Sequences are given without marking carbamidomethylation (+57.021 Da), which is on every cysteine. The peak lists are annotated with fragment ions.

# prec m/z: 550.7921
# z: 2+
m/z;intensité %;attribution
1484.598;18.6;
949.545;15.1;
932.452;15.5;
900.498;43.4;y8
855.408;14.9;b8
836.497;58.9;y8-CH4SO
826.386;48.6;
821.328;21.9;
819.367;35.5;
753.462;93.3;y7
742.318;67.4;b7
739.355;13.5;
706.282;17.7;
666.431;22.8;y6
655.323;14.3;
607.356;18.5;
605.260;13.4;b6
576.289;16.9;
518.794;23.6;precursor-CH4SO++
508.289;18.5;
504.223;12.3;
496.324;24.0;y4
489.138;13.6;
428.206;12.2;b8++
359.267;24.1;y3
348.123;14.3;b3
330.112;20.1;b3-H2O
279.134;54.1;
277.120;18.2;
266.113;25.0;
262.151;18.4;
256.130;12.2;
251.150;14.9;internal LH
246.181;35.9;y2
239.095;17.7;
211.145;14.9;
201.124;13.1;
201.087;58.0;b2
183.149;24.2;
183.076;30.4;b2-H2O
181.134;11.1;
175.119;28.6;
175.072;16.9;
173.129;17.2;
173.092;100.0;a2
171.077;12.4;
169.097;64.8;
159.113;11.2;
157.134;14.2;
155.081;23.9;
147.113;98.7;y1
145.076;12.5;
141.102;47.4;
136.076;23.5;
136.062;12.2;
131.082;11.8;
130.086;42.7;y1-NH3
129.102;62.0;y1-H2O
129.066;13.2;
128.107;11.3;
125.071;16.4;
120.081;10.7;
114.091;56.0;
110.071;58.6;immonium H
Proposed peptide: (+26.02)-SSM(+15.99)SGLHLVK (prob. 80%) or other (prob. 20%)

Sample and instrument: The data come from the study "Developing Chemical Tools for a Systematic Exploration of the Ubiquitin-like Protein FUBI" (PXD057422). The sample is from Homo sapiens. Sample conditions: strain: HEK293T; material: cell lysate pulldown; extract: neutravidin affinity pulldown. Proteolysis was carried out with trypsin. Run on Orbitrap Exploris 480. Multiply charged fragments may be listed at their singly charged m/z, since the data were charge-deconvoluted.